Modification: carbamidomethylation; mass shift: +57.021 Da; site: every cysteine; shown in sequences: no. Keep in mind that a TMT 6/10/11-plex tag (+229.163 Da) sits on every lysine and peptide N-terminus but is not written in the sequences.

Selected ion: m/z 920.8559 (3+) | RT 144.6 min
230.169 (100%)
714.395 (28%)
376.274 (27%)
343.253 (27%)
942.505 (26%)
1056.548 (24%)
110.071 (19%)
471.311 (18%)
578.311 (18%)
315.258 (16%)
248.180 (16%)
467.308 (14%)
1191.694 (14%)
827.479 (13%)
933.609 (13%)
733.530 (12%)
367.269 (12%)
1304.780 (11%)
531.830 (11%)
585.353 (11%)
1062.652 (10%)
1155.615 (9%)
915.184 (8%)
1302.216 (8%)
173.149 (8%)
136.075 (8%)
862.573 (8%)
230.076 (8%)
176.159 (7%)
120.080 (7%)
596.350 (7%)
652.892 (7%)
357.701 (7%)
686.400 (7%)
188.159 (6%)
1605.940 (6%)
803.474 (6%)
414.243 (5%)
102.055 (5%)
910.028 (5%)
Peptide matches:
#1 LQNELDNVSTLLEEAEKK - 99%
Calculated monoisotopic mass: 2759.5525 Da; Error: -2.4 ppm; Cleavages seen: 15 of 17
Assignments: {"376.27": "y1", "733.53": "y2", "367.27": "y2++", "862.57": "y3", "933.61": "y4", "467.31": "y4++", "1062.65": "y5", "531.83": "y5++", "1191.69": "y6", "596.35": "y6++", "1304.78": "y7", "652.89": "y7++", "1605.94": "y10", "803.47": "y10++", "910.03": "y12++", "343.25": "b1", "471.31": "b2", "585.35": "b3", "714.40": "b4", "827.48": "b5", "942.51": "b6", "1056.55": "b7", "1155.62": "b8", "315.26": "a1", "686.40": "a4", "915.18": "prec-NH3+++", "230.08": "DN internal", "102.06": "immonium E", "230.17": "cleaved tag"}

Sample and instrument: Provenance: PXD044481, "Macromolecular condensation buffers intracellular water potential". Derived from Mus musculus. The sample: material: primary lung fibroblasts; tmt channels: control, hypoosmotic, hyperosmotic, low temperature, high temperature (duplicates) mixed in one run. Digestion: trypsin. Instrument: Q Exactive, HCD.